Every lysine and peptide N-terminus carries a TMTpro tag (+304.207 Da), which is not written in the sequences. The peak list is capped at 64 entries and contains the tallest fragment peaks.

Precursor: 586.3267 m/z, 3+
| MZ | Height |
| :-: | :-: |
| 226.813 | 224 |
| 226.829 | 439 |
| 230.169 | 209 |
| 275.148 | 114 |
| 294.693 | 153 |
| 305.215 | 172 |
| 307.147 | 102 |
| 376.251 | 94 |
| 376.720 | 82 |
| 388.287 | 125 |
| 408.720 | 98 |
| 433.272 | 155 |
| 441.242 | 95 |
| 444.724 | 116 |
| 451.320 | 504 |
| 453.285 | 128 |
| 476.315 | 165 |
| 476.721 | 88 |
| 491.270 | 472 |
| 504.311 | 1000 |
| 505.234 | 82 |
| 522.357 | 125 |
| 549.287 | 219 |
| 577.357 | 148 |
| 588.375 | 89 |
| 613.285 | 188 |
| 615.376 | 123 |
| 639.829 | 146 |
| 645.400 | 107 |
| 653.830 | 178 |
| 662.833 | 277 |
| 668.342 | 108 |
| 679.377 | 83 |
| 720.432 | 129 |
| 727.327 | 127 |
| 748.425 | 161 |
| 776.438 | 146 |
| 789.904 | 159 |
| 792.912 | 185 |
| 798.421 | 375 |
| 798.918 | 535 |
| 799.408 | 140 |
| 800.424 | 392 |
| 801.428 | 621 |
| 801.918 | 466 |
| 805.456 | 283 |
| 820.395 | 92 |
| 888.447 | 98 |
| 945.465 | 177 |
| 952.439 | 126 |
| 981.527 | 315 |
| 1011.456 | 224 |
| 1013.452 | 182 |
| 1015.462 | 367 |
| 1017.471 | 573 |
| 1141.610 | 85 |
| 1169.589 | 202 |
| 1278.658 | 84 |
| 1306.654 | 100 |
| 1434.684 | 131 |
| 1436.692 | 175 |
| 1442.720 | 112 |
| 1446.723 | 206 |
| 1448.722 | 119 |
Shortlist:
#1 RLYEDMGHK, 0.99
PTMs: only the fixed ones
Monoisotopic mass: 1755.9587 Da
Intensity explained: 21%
Cleavages seen: 4 of 8
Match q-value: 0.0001
Taxon: Bdellovibrio bacteriovorus
Precursor neutral mass: 1755.958 Da
Fragment matches:
- 451.320: y1+
- 491.270: b5++
- 981.527: b5+
- 1169.589: b7+
- 653.830: b8++
- 305.215: tag ion
- 294.693: y2++
- 776.438: y4+
- 639.829: y8-H2O++
- 720.432: b3-NH3+
- 645.400: y3+
- 1306.654: b8+
- 588.375: y2+
- 1278.658: a8+

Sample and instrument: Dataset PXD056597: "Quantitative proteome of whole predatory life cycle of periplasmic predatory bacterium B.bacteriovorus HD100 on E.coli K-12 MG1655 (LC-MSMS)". Organism(s): Bdellovibrio bacteriovorus HD100. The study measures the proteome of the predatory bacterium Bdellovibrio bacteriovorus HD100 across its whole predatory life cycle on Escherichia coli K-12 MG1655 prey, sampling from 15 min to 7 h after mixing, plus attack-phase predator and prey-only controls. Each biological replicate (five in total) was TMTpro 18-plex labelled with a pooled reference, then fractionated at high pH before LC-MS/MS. Sample conditions: strain: HD100 and K-12 MG1655; material: cell pellet; genotype: wild type; medium: Ca/HEPES buffer. The peptides result from digestion with trypsin. Data acquired on Orbitrap Fusion Lumos.